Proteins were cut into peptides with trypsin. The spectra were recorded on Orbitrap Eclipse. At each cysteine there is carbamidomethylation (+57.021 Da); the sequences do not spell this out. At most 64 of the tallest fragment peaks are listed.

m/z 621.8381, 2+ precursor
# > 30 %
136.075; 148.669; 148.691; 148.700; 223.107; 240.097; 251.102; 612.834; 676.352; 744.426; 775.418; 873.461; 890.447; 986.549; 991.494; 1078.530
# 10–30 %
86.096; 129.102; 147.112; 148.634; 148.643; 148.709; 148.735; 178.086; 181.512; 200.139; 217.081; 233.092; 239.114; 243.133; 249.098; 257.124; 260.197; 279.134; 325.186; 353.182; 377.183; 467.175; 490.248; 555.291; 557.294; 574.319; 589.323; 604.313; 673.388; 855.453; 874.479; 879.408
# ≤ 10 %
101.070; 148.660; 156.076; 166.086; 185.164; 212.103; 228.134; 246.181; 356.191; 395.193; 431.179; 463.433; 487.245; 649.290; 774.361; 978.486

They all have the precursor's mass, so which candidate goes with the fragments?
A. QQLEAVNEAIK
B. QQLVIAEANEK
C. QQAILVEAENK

(A)

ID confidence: 99%
Peak annotations:
612.83 → precursor-H2O++
873.46 → y8
744.43 → y7
986.55 → y9
240.10 → b2-NH3
673.39 → y6
147.11 → y1
353.18 → b3-NH3
574.32 → y5
239.11 → b2-H2O
557.29 → y5-NH3
257.12 → b2
260.20 → y2
855.45 → y8-H2O
129.10 → y1-H2O
86.10 → immonium L/I
101.07 → a1
Likely interfering peptide: YSTDVSVDEVK (2+, m/z 621.30): y2 246.18, b2 251.10, b4 467.18, y4 490.25, y6 676.35, y7 775.42, y8 890.45, y9 991.49, y10 1078.53